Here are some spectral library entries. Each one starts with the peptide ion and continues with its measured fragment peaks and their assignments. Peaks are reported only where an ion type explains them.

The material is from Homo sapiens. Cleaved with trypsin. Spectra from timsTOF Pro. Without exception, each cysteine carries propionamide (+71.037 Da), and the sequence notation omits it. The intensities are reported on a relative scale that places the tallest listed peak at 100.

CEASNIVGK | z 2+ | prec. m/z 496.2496
276.102 12 a2
303.205 46 y3
304.097 15 b2
375.134 17 b3
487.740 11 precursor-17^2+
530.331 18 y5
576.208 12 b5
617.364 38 y6
688.400 100 y7
689.298 16 b6
799.427 10 y8-18
800.428 18 y8-17
817.446 30 y8
Estimated confidence: near certain, 99%

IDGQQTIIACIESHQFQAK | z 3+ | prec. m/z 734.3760
301.114 22 internal-DGQ
329.186 17 y3-17
346.209 36 y3
397.174 23 b4-17
542.256 18 b5
621.340 36 y5
625.300 72 b6-18
631.308 100 y10^2+
639.332 19 y16^3+
643.304 42 b6
658.331 22 y17^3+
666.822 44 y11^2+
723.360 34 y12^2+
738.387 29 b7-18
756.388 46 b7
758.390 28 y6
779.909 40 y13^2+
830.426 25 y14^2+
830.935 34 y14^2+ iso1
845.424 46 y7
869.470 18 b8
894.462 28 y15^2+
974.468 48 y8
987.000 22 y17^2+
1044.515 54 y18^2+
1332.631 32 y11
Estimated confidence: near certain, 99%

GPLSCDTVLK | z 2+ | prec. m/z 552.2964
355.199 6 b4
377.111 8 internal-SCD
391.132 6 internal-CDT
429.235 5 internal-DTVL
460.314 15 y4
478.162 14 internal-SCDT
514.778 3 y9-18^2+
523.777 6 y9^2+
543.277 8 precursor-18^2+
575.336 12 y5
644.275 7 b6
727.310 5 b7-18
749.383 34 y6
818.414 5 y7-18
836.418 100 y7
844.395 3 b8
931.491 6 y8-18
949.505 56 y8
Estimated confidence: near certain, 99%

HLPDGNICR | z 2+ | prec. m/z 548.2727
223.156 9 a2
251.152 12 b2
384.150 3 internal-PDGN
423.202 3 y7^2+
559.260 3 y4-17
616.287 3 b6-18
633.315 26 y5
671.280 2 internal-PDGNIC
731.320 2 y6-17
748.341 8 y6
828.366 8 y7-17
845.393 100 y7
958.477 10 y8
Estimated confidence: near certain, 99%

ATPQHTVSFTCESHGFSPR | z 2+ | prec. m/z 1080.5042
359.206 8 y3
507.269 14 a5
535.264 13 b5
563.293 14 y5
618.304 4 b6-18
636.314 21 b6
700.357 4 y6
717.362 26 b7-18
735.380 52 b7
787.376 12 y7
822.421 8 b8
951.465 5 b9-18
985.462 5 y17-18^2+
985.941 13 y17-17^2+
985.969 10 y17-18^2+ iso1
994.464 64 y17^2+
1044.986 5 y18^2+
1070.535 6 b10
1071.493 100 precursor-18^2+
1090.468 14 y9
1425.622 4 y12
1426.628 5 y12 iso1
1625.760 6 y14
Estimated confidence: near certain, 99%